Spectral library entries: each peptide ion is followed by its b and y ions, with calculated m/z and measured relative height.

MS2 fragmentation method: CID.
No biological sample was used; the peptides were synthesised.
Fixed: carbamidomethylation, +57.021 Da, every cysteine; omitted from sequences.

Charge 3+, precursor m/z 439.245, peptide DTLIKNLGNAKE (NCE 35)
    (148.060 2%) "y(1)"
    (217.082 19%) "b(2)"
    (231.121 1%) "y(4)^2+"
    (259.632 2%) "y(5)^2+"
    (276.155 1%) "y(2)"
    (286.176 1%) "b(5)^2+"
    (316.174 3%) "y(6)^2+"
    (330.166 7%) "b(3)"
    (343.198 1%) "b(6)^2+"
    (347.193 5%) "y(3)"
    (373.196 2%) "y(7)^2+"
    (399.740 6%) "b(7)^2+"
    (443.250 1%) "b(4)"
    (461.235 18%) "y(4)"
    (485.272 6%) "b(9)^2+"
    (493.785 75%) "y(9)^2+"
    (518.257 22%) "y(5)"
    (550.327 100%) "y(10)^2+"
    (571.345 1%) "b(5)"
    (584.838 3%) "b(11)^2+"
    (600.851 1%) "y(11)^2+"
    (631.341 2%) "y(6)"
    (685.388 4%) "b(6)"
    (745.384 3%) "y(7)"
    (798.472 1%) "b(7)"
    (855.493 1%) "b(8)"
    (873.479 1%) "y(8)"
    (969.536 1%) "b(9)"
    (1040.573 1%) "b(10)"

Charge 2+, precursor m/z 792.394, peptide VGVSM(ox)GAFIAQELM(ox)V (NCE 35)
    (256.166 1%) "b(3)"
    (265.122 12%) "y(2)"
    (343.198 3%) "b(4)"
    (378.206 12%) "y(3)"
    (490.233 8%) "b(5)"
    (507.248 11%) "y(4)"
    (547.254 1%) "b(6)"
    (618.292 29%) "b(7)"
    (635.307 30%) "y(5)"
    (706.344 91%) "y(6)"
    (765.360 36%) "b(8)"
    (819.428 23%) "y(7)"
    (878.444 100%) "b(9)"
    (949.481 40%) "b(10)"
    (966.496 25%) "y(8)"
    (1037.534 2%) "y(9)"
    (1077.540 39%) "b(11)"
    (1094.555 10%) "y(10)"
    (1206.582 28%) "b(12)"
    (1241.590 6%) "y(11)"
    (1319.666 50%) "b(13)"
    (1328.622 6%) "y(12)"
    (1466.702 2%) "b(14)"

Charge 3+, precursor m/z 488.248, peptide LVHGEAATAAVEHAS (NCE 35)
    (177.087 3%) "y(2)"
    (204.124 1%) "b(4)^2+"
    (213.160 4%) "b(2)"
    (222.098 1%) "y(4)^2+"
    (271.632 13%) "y(5)^2+"
    (304.164 1%) "b(6)^2+"
    (307.151 21%) "y(6)^2+"
    (314.146 11%) "y(3)"
    (339.682 5%) "b(7)^2+"
    (342.669 27%) "y(7)^2+"
    (350.219 4%) "b(3)"
    (390.206 1%) "b(8)^2+"
    (393.193 18%) "y(8)^2+"
    (407.240 4%) "b(4)"
    (425.725 59%) "b(9)^2+"
    (428.712 1%) "y(9)^2+"
    (443.188 92%) "y(4)"
    (461.243 92%) "b(10)^2+"
    (464.230 2%) "y(10)^2+"
    (510.777 61%) "b(11)^2+"
    (528.751 2%) "y(11)^2+"
    (536.283 2%) "b(5)"
    (542.257 100%) "y(5)"
    (557.262 1%) "y(12)^2+"
    (575.299 20%) "b(12)^2+"
    (607.320 4%) "b(6)"
    (613.294 86%) "y(6)"
    (625.792 2%) "y(13)^2+"
    (643.828 18%) "b(13)^2+"
    (675.326 1%) "y(14)^2+"
    (678.357 20%) "b(7)"
    (679.347 81%) "b(14)^2+"
    (684.331 18%) "y(7)"
    (779.405 17%) "b(8)"
    (785.379 4%) "y(8)"
    (850.442 13%) "b(9)"
    (856.416 1%) "y(9)"
    (921.479 14%) "b(10)"

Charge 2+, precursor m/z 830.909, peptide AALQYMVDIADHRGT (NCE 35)
    (256.166 3%) "b(3)"
    (333.188 8%) "y(3)"
    (384.224 7%) "b(4)"
    (385.201 2%) "y(7)^2+"
    (470.247 100%) "y(4)"
    (492.249 2%) "y(9)^2+"
    (547.287 17%) "b(5)"
    (557.769 3%) "y(10)^2+"
    (585.274 36%) "y(5)"
    (639.301 16%) "y(11)^2+"
    (656.311 58%) "y(6)"
    (678.328 18%) "b(6)"
    (703.330 27%) "y(12)^2+"
    (742.869 42%) "b(13)^2+"
    (759.872 49%) "y(13)^2+"
    (769.395 84%) "y(7)"
    (771.380 40%) "b(14)^2+"
    (777.396 27%) "b(7)"
    (795.391 11%) "y(14)^2+"
    (884.422 91%) "y(8)"
    (892.423 25%) "b(8)"
    (983.490 66%) "y(9)"
    (1005.507 16%) "b(9)"
    (1076.544 10%) "b(10)"
    (1114.531 72%) "y(10)"
    (1191.571 6%) "b(11)"
    (1277.594 62%) "y(11)"
    (1328.630 9%) "b(12)"
    (1405.653 8%) "y(12)"
    (1484.731 1%) "b(13)"
    (1518.737 1%) "y(13)"
    (1541.753 1%) "b(14)"